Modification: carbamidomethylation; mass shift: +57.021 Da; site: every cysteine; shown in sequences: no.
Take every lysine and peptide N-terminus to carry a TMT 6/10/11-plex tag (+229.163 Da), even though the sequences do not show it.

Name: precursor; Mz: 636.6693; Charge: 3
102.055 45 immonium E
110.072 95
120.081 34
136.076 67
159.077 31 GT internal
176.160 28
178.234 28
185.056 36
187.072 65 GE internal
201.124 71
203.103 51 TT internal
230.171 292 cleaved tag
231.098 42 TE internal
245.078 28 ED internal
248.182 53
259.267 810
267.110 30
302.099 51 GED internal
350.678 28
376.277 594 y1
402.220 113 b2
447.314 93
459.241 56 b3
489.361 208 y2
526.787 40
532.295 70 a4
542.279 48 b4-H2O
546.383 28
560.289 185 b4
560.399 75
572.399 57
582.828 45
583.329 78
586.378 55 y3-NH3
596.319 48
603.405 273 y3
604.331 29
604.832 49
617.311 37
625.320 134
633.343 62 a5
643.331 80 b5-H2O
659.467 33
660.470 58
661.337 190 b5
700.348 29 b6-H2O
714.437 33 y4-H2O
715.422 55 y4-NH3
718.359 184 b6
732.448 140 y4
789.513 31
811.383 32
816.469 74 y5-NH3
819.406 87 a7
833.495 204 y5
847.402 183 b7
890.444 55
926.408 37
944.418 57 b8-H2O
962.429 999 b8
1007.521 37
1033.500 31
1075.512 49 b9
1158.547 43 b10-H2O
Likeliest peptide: GDGTTGEDITENLK, very high, 99%
Elemental formula: C74[13C]8H136N18[15N]2O31 | Calculated monoisotopic mass: 1906.9889 Da | Mass error: -1.5 ppm | Intensity explained: 67% | Cleavages seen: 12 of 13 | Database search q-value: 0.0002

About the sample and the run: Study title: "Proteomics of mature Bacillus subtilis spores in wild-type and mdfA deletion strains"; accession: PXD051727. The sample analysed here came from Bacillus subtilis PY79. Sample conditions: strain: PY79; material: mature spores; extract: high pH reversed-phase peptide fraction; fraction: 1. The digest was prepared with trypsin. For these measurements the instrument was Orbitrap Fusion.